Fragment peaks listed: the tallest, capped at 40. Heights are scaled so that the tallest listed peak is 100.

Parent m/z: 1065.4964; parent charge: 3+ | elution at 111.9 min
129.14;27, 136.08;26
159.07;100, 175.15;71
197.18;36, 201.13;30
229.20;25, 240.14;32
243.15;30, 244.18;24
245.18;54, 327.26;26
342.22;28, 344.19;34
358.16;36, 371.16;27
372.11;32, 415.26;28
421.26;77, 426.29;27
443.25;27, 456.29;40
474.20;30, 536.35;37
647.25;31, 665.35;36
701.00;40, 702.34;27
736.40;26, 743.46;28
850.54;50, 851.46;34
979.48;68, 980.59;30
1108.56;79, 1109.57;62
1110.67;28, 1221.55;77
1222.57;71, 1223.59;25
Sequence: EKLTEETDDLLDEIDDVLEENAEDFVR, probability 0.90
Modified residues: none; Mass error: -0.0 ppm; Share of listed intensity explained: 50%; Bonds covered: 11 of 26; Protein match: Prokaryotic ubiquitin-like protein Pup (pup, A0QZ48); Position in protein: 30-56; Measured neutral mass: 3193.467 Da; Residues whose order the peaks leave open: E1-L3, T4-D8, D9-V17, F25-V26
Identified fragments:
* 175.15 = y1
* 240.14 = b2-18
* 371.16 = b3
* 421.26 = y3
* 474.20 = b8^2
* 536.35 = y4
* 665.35 = y5
* 736.40 = y6
* 850.54 = y7
* 851.46 = y7 iso1
* 979.48 = y8
* 980.59 = y8 iso1
* 1108.56 = y9
* 1109.57 = y9 iso1
* 1221.55 = y10
* 1222.57 = y10 iso1

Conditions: The sample was taken from Mycolicibacterium smegmatis. Experimental condition: material: whole cells; medium: Middlebrook 7H9; time: mid-exponential phase (OD600 0.8); genotype: wild type. Proteins were subjected to digestion with trypsin. The measurements were made on Orbitrap Fusion. Expect fragment mass errors of up to 0.5 m/z.